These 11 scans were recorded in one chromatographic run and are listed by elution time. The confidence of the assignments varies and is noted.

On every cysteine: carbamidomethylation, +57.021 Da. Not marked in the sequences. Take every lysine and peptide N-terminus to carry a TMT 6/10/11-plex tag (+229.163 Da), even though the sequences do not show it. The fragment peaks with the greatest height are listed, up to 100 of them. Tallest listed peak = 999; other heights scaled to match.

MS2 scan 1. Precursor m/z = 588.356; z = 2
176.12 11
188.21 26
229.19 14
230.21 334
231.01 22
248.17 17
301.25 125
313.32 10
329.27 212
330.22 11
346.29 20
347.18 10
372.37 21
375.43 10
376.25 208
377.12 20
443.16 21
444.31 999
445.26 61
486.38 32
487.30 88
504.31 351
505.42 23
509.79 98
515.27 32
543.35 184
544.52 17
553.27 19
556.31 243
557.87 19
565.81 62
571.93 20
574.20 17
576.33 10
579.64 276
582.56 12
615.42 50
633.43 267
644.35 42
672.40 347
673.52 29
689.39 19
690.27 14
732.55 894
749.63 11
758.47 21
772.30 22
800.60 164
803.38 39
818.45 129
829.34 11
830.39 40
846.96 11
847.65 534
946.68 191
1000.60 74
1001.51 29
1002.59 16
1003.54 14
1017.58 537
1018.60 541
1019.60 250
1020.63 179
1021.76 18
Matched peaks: none made
Peptide candidates: none found
Measured neutral mass: 1174.697 Da

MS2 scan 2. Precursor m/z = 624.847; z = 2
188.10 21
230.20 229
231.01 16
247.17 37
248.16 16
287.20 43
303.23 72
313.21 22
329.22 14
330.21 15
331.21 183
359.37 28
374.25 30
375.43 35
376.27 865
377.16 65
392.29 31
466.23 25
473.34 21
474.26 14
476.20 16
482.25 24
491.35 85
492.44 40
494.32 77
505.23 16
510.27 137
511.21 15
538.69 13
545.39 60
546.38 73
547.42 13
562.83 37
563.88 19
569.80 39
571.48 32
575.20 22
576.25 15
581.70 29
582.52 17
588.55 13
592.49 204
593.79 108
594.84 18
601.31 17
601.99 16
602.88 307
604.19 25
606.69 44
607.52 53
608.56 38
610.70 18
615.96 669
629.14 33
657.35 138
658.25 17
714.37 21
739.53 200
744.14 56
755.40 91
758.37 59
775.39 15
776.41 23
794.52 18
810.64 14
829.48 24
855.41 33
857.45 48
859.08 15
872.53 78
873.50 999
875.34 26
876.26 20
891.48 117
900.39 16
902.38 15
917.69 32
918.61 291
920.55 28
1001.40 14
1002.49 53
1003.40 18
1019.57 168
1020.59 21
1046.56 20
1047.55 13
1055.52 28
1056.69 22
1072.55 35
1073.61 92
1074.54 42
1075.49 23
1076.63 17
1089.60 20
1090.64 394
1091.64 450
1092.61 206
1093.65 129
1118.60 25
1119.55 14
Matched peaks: none made
Peptide candidates: no confident match
Measured neutral mass: 1247.679 Da

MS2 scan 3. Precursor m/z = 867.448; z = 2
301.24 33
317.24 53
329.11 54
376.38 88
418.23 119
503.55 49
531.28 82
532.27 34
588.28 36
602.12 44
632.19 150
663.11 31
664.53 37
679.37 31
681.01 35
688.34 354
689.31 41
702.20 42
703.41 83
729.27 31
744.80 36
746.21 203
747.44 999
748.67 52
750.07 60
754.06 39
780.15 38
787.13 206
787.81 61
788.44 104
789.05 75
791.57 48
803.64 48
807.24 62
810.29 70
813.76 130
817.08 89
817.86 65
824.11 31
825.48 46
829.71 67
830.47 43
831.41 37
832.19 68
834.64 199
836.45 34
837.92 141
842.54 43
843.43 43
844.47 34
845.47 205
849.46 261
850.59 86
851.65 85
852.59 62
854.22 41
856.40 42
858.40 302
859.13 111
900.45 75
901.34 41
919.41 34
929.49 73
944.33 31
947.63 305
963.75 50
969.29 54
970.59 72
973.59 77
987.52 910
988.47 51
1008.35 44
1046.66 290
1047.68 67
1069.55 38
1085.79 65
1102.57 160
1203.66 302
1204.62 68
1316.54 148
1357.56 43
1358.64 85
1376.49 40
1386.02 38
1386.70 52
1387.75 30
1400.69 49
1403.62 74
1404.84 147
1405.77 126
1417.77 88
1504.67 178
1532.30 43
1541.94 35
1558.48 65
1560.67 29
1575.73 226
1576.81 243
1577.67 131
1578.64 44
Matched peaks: 531.28 y4, 987.52 y7, 1102.57 y8, 1417.77 y11, 317.24 b1, 632.19 b4, 747.44 b5, 1203.66 b8, 970.59 y7-NH3, 1400.69 y11-NH3, 729.27 b5-H2O, 858.40 p-H2O^2+, 532.27 y4 isotope, 988.47 y7 isotope, 1204.62 b8 isotope
Peptide candidates:
#1 SGEEDWRNRLSR	75%
Measured neutral mass: 1732.881 Da

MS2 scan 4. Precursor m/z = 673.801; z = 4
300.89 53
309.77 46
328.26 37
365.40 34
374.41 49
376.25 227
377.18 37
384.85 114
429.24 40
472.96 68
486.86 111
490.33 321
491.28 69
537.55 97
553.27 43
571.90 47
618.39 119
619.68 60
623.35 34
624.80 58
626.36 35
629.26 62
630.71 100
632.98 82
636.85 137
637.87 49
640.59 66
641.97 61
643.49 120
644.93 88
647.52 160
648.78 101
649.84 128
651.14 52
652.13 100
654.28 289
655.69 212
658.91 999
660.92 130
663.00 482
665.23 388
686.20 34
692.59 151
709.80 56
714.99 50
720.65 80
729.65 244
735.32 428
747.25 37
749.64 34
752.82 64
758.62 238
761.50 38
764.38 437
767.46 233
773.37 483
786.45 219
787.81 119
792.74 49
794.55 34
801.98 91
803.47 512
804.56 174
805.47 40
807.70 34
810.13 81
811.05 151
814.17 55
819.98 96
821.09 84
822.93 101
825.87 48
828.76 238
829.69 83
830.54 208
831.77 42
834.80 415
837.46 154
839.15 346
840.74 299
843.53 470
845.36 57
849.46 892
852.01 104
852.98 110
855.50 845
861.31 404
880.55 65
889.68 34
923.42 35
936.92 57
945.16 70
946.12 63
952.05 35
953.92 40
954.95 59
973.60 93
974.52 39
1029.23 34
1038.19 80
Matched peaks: none made
Peptide candidates: unidentified
Measured neutral mass: 2691.175 Da

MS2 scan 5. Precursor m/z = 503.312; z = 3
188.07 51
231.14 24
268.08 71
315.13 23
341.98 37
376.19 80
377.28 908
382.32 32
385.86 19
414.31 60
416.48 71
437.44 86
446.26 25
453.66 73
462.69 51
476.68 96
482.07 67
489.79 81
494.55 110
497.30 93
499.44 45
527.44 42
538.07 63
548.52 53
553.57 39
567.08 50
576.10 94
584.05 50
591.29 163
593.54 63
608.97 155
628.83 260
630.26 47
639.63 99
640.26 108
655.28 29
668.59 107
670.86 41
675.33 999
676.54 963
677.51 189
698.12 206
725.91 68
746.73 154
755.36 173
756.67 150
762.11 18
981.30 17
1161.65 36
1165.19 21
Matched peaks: none made
Peptide candidates: no confident match
Measured neutral mass: 1506.914 Da

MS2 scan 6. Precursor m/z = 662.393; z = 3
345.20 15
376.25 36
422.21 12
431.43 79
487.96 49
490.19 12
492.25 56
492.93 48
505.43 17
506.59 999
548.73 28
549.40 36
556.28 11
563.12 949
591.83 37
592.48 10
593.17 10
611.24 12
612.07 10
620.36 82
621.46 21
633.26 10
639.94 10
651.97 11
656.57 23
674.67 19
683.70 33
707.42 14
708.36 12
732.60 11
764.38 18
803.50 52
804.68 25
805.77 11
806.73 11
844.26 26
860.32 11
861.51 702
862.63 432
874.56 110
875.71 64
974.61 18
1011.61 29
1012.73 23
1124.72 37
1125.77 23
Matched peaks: none made
Peptide candidates: unidentified
Measured neutral mass: 1984.157 Da

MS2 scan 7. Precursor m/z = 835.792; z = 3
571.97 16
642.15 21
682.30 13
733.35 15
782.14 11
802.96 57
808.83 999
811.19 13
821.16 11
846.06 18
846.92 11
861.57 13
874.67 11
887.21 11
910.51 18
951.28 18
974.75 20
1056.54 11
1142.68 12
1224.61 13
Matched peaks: none made
Peptide candidates: unassigned
Measured neutral mass: 2504.354 Da

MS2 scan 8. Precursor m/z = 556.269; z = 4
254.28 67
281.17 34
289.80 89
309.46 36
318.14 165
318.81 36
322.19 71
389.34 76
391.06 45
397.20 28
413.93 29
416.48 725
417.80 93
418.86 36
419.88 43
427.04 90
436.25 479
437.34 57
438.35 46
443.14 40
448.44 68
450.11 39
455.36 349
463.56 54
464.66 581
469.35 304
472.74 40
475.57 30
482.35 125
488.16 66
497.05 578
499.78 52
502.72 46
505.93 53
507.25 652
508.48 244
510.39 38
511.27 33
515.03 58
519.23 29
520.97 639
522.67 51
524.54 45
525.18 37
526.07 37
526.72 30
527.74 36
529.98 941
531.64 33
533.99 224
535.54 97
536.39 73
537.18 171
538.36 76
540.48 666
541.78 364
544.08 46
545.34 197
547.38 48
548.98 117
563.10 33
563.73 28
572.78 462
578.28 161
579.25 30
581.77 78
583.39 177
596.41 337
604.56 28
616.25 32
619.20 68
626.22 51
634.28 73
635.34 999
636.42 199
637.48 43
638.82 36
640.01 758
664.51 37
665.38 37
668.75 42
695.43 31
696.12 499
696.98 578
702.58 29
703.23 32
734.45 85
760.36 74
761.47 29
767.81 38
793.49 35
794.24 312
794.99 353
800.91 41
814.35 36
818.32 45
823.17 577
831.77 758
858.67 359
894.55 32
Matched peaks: none made
Peptide candidates: unknown
Measured neutral mass: 2221.047 Da

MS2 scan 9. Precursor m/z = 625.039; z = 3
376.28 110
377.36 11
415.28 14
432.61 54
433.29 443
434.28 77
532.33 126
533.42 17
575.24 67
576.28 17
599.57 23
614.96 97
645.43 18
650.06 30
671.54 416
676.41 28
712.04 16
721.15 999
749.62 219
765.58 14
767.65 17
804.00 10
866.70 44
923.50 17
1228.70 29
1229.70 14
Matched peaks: none made
Peptide candidates: unknown
Measured neutral mass: 1872.095 Da

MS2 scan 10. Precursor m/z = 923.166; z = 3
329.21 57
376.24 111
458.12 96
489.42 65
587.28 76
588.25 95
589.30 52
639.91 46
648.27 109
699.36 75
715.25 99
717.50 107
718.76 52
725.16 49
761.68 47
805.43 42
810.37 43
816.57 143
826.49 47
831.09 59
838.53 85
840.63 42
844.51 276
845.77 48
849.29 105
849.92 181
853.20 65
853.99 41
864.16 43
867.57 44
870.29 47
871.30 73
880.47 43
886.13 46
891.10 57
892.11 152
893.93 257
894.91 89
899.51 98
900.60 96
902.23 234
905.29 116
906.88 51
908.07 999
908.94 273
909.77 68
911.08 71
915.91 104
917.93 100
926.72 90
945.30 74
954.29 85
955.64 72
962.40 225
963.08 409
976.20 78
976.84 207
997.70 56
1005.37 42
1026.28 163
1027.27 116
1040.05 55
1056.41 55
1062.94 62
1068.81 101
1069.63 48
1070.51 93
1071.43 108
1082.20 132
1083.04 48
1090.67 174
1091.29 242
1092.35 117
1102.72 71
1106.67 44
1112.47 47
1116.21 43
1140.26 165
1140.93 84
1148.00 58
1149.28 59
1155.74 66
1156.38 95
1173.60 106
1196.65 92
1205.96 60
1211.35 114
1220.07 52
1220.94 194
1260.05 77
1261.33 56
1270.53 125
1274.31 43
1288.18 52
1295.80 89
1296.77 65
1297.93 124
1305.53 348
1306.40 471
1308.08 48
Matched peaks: none made
Peptide candidates: unknown
Measured neutral mass: 2766.476 Da

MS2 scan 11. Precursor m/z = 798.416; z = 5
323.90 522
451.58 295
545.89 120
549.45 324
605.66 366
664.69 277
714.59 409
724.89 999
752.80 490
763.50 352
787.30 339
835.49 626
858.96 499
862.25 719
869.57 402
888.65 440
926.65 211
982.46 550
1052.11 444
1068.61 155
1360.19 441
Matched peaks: none made
Peptide candidates: none found
Measured neutral mass: 3987.044 Da

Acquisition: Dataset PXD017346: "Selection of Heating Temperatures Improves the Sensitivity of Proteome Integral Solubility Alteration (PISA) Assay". Species sampled: Homo sapiens. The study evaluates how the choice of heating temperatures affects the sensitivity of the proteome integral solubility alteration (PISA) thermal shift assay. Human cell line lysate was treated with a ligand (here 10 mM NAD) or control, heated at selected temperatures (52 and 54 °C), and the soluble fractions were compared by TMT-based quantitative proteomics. Cleavage enzyme: trypsin. Spectra from Orbitrap Fusion, fragmentation method CID. Expect fragment mass errors of up to 0.5 m/z.